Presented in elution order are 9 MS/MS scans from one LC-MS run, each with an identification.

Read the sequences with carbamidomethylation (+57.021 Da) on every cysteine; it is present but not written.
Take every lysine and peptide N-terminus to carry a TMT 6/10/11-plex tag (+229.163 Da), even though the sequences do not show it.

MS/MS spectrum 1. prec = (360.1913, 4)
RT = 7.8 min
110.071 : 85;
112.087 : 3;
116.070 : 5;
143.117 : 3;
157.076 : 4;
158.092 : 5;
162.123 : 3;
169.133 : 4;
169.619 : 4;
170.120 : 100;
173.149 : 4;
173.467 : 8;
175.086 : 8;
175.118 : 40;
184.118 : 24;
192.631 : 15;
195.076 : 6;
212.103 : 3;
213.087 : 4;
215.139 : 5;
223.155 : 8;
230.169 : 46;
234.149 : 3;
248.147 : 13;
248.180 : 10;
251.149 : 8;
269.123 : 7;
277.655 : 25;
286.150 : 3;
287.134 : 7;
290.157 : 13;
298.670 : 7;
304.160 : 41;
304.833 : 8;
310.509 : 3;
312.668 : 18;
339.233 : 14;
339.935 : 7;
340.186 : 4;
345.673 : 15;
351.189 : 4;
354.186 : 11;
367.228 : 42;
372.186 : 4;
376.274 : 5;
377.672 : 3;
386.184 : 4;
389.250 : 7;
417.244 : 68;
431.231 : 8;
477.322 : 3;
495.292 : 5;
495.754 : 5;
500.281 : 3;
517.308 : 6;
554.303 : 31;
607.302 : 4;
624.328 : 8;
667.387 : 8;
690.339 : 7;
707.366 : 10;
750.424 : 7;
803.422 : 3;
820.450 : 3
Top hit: HQEM(+15.99)LHIER (0.99)
Theoretical neutral mass: 1436.7397 Da
Precursor error: -2.5 ppm
From protein: t-SNARE coiled-coil homology domain-containing protein (CTHT_0048070, G0SAW9)
Location: 232-240
Species: Chaetomium thermophilum
Order not fixed by the main ion series: none
Explained peaks:
110.071: H immonium
417.244: y3
230.169: tag ion
367.228: b1
304.160: y2
175.118: y1
554.303: y4
277.655: y4++
184.118: b1++
312.668: b3++
339.233: a1
248.147: b2++
707.366: b4-CH4SO
667.387: y5
624.328: b3
251.149: int. LH
223.155: int. LH-CO
287.134: y2-NH3
750.424: y6-CH4SO
158.092: y1-NH3
386.184: b4++
607.302: b3-NH3
820.450: b5-CH4SO
286.150: y2-H2O
112.087: R-NH3 immonium
377.672: b4-NH3++

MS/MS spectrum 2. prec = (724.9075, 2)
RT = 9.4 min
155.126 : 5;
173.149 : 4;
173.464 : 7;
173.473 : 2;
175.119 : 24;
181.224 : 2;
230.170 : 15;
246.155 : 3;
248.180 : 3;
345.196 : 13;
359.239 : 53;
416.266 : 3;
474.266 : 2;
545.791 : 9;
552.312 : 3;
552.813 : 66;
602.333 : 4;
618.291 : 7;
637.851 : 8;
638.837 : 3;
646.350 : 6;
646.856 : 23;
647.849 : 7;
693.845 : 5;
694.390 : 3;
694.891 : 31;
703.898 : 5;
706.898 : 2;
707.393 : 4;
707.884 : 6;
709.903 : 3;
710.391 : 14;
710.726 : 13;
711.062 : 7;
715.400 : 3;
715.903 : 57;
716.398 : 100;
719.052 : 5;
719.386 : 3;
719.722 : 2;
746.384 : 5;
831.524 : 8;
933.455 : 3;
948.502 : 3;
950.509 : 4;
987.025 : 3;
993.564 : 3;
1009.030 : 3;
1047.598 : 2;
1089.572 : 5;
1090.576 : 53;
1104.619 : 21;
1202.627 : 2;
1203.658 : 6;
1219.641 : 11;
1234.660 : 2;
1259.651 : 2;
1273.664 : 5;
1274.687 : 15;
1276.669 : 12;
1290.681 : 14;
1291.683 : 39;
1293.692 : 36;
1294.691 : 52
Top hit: DGSEKDLAR (0.99)
Theoretical neutral mass: 1447.8037 Da
Precursor error: -2.2 ppm
From protein: Aconitate hydratase, mitochondrial (CTHT_0048840, G0SB45)
Location: 140-148
Species: Chaetomium thermophilum
Order not fixed by the main ion series: S3-E4
Explained peaks:
716.398: precursor-NH3++
552.813: y8++
715.903: precursor-H2O++
1090.576: b6
359.239: y3
175.119: y1
1104.619: y8
1274.687: b8
230.170: tag ion
345.196: b1
545.791: b6++
831.524: y5
637.851: b8++
618.291: b4
1203.658: b7
602.333: b7++
416.266: y5++
246.155: y2
474.266: y4
1047.598: y7

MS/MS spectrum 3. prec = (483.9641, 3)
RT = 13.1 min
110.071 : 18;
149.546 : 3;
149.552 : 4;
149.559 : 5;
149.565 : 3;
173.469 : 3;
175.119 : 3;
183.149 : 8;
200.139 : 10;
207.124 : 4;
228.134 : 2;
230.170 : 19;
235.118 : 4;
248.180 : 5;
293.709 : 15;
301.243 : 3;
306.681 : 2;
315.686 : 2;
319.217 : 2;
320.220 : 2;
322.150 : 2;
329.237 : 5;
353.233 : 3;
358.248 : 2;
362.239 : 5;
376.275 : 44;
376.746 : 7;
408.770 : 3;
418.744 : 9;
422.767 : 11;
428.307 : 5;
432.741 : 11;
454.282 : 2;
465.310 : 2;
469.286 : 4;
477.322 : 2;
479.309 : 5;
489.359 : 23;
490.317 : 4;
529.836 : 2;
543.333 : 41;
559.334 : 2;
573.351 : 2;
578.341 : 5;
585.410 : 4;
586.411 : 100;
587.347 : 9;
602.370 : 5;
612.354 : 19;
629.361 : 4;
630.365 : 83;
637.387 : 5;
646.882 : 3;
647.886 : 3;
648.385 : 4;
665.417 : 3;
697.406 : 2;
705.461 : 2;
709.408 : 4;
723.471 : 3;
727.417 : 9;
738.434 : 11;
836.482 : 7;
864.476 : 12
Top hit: VVDSPHPIK (0.99)
Theoretical neutral mass: 1448.8757 Da
Precursor error: -3.6 ppm
From protein: Arginine biosynthesis bifunctional protein ArgJ, mitochondrial (CTHT_0066530, G0SGJ3)
Location: 697-705
Species: Chaetomium thermophilum
Order not fixed by the main ion series: none
Explained peaks:
586.411: y3
630.365: b4
376.275: y1
543.333: b3
489.359: y2
230.170: tag ion
612.354: b4-H2O
110.071: H immonium
293.709: y3++
864.476: b6
432.741: b6++
727.417: b5
836.482: a6
362.239: y4++
428.307: b2
329.237: b1
602.370: a4
709.408: b5-H2O
235.118: int. PH
207.124: int. PH-CO
301.243: a1
723.471: y4
322.150: int. SPH
454.282: y6++
705.461: y4-H2O

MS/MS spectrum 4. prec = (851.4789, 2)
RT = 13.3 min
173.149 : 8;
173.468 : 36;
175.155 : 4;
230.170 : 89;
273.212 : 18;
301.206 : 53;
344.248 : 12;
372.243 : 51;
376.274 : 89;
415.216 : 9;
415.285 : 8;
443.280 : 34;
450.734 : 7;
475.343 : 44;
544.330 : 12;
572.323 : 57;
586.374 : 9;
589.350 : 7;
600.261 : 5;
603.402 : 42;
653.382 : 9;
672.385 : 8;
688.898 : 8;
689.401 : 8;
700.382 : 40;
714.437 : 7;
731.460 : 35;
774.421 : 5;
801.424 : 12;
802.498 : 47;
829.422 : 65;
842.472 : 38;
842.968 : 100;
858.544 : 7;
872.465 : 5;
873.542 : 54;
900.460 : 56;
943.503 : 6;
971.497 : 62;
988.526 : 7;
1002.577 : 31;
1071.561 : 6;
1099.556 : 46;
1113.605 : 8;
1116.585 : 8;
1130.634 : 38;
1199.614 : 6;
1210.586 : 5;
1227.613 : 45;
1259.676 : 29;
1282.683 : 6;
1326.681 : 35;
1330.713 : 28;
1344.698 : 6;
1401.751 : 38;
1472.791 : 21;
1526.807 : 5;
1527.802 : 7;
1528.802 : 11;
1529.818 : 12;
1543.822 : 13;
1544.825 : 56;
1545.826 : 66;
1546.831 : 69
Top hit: AAAEQEAAQQVK (0.99)
Theoretical neutral mass: 1700.9463 Da
Precursor error: -1.8 ppm
From protein: MICOS complex subunit MIC60 (CTHT_0073820, G0SHY5)
Location: 373-384
Species: Chaetomium thermophilum
Order not fixed by the main ion series: none
Explained peaks:
842.968: precursor-NH3++
376.274: y1
230.170: tag ion
829.422: b6
971.497: b8
572.323: b4
900.460: b7
301.206: b1
372.243: b2
802.498: y5
1099.556: b9
1227.613: b10
475.343: y2
603.402: y3
700.382: b5
1401.751: y11
842.472: precursor-H2O++
1130.634: y8
1326.681: b11
731.460: y4
443.280: b3
1002.577: y7
1259.676: y9
1330.713: y10
273.212: a1
344.248: a2
544.330: a4
801.424: a6
586.374: y3-NH3
415.285: a3
1113.605: y8-NH3
672.385: a5
714.437: y4-NH3
1071.561: a9
943.503: a8
1199.614: a10
1210.586: b10-NH3
872.465: a7

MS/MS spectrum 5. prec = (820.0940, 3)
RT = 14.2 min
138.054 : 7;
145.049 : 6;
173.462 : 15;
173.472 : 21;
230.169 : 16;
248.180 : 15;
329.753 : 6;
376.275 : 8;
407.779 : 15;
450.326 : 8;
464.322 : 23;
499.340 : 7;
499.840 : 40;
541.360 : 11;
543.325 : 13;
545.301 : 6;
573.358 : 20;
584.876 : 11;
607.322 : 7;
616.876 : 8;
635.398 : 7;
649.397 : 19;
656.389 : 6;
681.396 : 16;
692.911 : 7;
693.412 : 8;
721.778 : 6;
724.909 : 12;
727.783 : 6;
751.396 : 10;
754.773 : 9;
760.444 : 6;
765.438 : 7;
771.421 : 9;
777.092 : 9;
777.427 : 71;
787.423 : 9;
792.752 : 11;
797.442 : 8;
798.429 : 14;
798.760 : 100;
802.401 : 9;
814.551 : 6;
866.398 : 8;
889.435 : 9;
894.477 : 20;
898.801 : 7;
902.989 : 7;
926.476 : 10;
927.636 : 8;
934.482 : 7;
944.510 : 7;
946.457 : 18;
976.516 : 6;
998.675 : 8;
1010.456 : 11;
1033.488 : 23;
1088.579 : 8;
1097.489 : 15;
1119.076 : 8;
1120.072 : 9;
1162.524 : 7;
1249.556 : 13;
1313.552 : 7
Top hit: KVGALAM(+15.99)SESGSGSDVVSM(+15.99)R (0.90)
Theoretical neutral mass: 2457.2609 Da
Precursor error: -0.3 ppm
From protein: Isovaleryl-CoA dehydrogenase-like protein (CTHT_0013310, G0S1E5)
Location: 168-187
Species: Chaetomium thermophilum
Order not fixed by the main ion series: K1-A4, G11-S12, G13-D15, V16-R20
Explained peaks:
798.760: precursor-CH4SO+++
499.840: b6++
464.322: b5++
1033.488: y11-CH4SO
573.358: b7++
946.457: y10-CH4SO
681.396: b9++
230.169: tag ion
407.779: b4++
1097.489: y11
1249.556: y13-CH4SO
543.325: y5-CH4SO
724.909: b10++
1010.456: y10
926.476: b15++
889.435: y9-CH4SO
802.401: y8-CH4SO
998.675: b6
866.398: y8
616.876: b8++
927.636: b5
1313.552: y13
607.322: y5
1162.524: y12-CH4SO
814.551: b4

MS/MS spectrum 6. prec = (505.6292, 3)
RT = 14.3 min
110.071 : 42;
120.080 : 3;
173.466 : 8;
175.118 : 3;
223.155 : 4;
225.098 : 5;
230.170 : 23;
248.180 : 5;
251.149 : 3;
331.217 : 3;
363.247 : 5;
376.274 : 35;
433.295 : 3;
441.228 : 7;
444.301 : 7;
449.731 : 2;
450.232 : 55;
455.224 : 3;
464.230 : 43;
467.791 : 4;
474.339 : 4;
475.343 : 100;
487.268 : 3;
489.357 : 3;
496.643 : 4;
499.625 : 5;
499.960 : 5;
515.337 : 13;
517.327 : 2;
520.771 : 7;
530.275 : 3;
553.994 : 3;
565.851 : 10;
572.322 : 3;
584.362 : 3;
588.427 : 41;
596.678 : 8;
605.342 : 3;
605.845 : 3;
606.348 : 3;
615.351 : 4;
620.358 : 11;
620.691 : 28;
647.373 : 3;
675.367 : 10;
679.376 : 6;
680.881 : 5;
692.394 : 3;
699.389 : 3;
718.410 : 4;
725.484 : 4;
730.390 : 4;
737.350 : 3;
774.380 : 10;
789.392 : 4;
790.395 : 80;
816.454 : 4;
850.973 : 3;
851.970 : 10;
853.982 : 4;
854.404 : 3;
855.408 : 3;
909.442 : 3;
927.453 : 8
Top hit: TIACDHIVK (0.99)
Theoretical neutral mass: 1513.8692 Da
Precursor error: -2.3 ppm
From protein: NCT transcriptional regulatory complex subunit B (CTHT_0012330, G0S148)
Location: 80-88
Species: Chaetomium thermophilum
Order not fixed by the main ion series: none
Explained peaks:
475.343: y2
790.395: b5
464.230: b6++
110.071: H immonium
588.427: y3
376.274: y1
230.170: tag ion
515.337: b3
675.367: b4
927.453: b6
444.301: b2
520.771: b7++
363.247: y4++
499.960: precursor-H2O+++ isotope
499.625: precursor-H2O+++
725.484: y4
223.155: int. HI-CO
455.224: b6-H2O++
251.149: int. HI
909.442: b6-H2O
331.217: b1
647.373: a4

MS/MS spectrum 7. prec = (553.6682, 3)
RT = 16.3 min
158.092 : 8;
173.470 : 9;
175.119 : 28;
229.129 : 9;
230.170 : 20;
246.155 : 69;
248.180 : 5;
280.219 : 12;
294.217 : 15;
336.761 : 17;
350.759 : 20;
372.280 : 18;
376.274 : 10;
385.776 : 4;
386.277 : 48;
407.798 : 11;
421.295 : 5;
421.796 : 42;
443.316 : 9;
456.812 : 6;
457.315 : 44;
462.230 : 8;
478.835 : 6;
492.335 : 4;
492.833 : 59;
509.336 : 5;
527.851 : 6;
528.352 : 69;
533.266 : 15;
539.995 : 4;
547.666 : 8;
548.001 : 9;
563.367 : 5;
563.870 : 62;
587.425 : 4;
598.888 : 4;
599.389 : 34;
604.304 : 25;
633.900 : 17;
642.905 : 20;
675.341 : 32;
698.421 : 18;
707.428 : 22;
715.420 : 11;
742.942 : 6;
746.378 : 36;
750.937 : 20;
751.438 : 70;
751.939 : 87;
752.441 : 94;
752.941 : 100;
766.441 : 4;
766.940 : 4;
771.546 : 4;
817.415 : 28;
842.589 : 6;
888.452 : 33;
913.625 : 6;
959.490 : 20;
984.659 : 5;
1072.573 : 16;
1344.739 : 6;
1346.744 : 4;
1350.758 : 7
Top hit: KLAAAAAAASEAR (0.99)
Theoretical neutral mass: 1657.9881 Da
Precursor error: -3.2 ppm
From protein: NADH-ubiquinone oxidoreductase-like protein (CTHT_0009140, G0S086)
Location: 135-147
Species: Chaetomium thermophilum
Order not fixed by the main ion series: none
Explained peaks:
246.155: y2
528.352: b7++
563.870: b8++
492.833: b6++
386.277: b3++
457.315: b5++
421.796: b4++
746.378: y8
599.389: b9++
888.452: y10
675.341: y7
817.415: y9
175.119: y1
604.304: y6
707.428: b11++
350.759: b2++
642.905: b10++
959.490: y11
230.170: tag ion
698.421: b11-H2O++
633.900: b10-H2O++
1072.573: y12
294.217: b1++
533.266: y5
229.129: y2-NH3
548.001: precursor-H2O+++ isotope
158.092: y1-NH3
462.230: y4
547.666: precursor-H2O+++
913.625: b5
742.942: b12++
842.589: b4
984.659: b6
771.546: b3
587.425: b1

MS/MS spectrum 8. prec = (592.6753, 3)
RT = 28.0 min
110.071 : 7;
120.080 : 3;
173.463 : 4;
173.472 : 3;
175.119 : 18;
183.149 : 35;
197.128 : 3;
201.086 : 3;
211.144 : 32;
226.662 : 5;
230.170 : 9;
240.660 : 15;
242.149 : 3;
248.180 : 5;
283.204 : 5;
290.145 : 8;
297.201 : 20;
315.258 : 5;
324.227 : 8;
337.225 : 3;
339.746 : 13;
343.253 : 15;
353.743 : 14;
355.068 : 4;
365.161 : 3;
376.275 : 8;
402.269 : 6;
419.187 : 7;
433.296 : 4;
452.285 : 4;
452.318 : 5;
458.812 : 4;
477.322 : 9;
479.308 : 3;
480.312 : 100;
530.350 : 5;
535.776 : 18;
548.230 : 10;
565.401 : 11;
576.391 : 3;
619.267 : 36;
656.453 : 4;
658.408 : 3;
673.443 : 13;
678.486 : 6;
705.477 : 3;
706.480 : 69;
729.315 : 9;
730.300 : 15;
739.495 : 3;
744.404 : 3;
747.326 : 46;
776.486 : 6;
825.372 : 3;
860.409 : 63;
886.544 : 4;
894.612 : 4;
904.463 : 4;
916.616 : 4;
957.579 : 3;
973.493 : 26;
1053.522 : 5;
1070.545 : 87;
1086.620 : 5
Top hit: IHLIPLLQAEEDR (0.99)
Theoretical neutral mass: 1775.0144 Da
Precursor error: -5.8 ppm
From protein: NADH dehydrogenase [ubiquinone] 1 alpha subcomplex subunit 13 (CTHT_0049240, G0SB83)
Location: 65-77
Species: Chaetomium thermophilum
Order not fixed by the main ion series: none
Explained peaks:
480.312: b2
1070.545: y9
706.480: b4
860.409: y7
747.326: y6
619.267: y5
183.149: int. IP-CO
211.144: int. IP
973.493: y8
297.201: b3++
175.119: y1
535.776: y9++
730.300: y6-NH3
240.660: b2++
343.253: b1
353.743: b4++
565.401: a3
548.230: y4
729.315: y6-H2O
230.170: tag ion
290.145: y2
324.227: int. LIP
110.071: H immonium
419.187: y3
678.486: a4
402.269: b5++
452.318: a2
1053.522: y9-NH3
315.258: a1
916.616: b6
452.285: int. PLLQ
458.812: b6++
365.161: y6-H2O++
201.086: int. AE
242.149: int. LQ

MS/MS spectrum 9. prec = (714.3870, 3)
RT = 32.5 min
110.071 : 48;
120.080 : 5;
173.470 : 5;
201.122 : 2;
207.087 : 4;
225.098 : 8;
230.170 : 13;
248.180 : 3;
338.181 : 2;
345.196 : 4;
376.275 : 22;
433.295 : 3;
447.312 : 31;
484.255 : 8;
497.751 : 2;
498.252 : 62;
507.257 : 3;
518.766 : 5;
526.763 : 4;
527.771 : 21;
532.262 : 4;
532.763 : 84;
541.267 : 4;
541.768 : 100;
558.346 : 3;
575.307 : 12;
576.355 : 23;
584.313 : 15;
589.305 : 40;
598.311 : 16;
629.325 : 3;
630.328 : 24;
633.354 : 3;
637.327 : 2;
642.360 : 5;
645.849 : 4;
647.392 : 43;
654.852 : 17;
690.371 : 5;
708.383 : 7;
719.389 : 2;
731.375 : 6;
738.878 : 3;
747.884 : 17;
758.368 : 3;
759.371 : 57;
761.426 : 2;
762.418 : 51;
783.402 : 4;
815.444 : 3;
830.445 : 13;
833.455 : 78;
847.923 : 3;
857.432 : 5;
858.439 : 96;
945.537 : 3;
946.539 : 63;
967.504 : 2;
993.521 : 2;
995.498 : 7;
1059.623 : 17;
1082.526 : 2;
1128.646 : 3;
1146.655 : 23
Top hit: DLGDEVHSILADAEAK (0.99)
Theoretical neutral mass: 2140.1418 Da
Precursor error: -1.2 ppm
From protein: Serine/threonine-protein kinase MEC1 (CTHT_0014570, G0S1R8)
Location: 298-313
Species: Chaetomium thermophilum
Order not fixed by the main ion series: L2-D4
Explained peaks:
541.768: b8++
858.439: b6
532.763: b8-H2O++
833.455: y6
946.539: y7
498.252: b7++
759.371: b5
762.418: y5
110.071: H immonium
647.392: y4
589.305: b9-H2O++
447.312: y2
630.328: b4
576.355: y3
1146.655: y9
376.275: y1
1059.623: y8
654.852: b10++
747.884: b12++
598.311: b9++
830.445: a6
230.170: tag ion
225.098: int. HS
708.383: precursor-H2O+++
995.498: b7
731.375: a5
690.371: b11++
642.360: y10++
345.196: b1
207.087: int. HS-H2O
783.402: b13++
645.849: b10-H2O++
847.923: b14++
815.444: y6-H2O
558.346: y3-H2O
633.354: y10-H2O++
738.878: b12-H2O++
1128.646: y9-H2O
338.181: int. HSI
967.504: a7
1082.526: b8
201.122: int. SI

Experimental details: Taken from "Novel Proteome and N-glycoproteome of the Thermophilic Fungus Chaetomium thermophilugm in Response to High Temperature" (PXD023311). This sample is of Thermochaetoides thermophila origin. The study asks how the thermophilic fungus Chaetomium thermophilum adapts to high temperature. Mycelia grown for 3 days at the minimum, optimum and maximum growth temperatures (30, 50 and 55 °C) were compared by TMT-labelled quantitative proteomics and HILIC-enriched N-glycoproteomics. Recorded for this sample: strain: CGMCC 3.17990; material: mycelium; medium: CCM medium; time: 3 days growth; temperature: 30, 50 and 55 °C mixed in one TMT set; fraction: 6. Enzymatic digestion was performed using trypsin. Run on Q Exactive Plus, fragmented with HCD.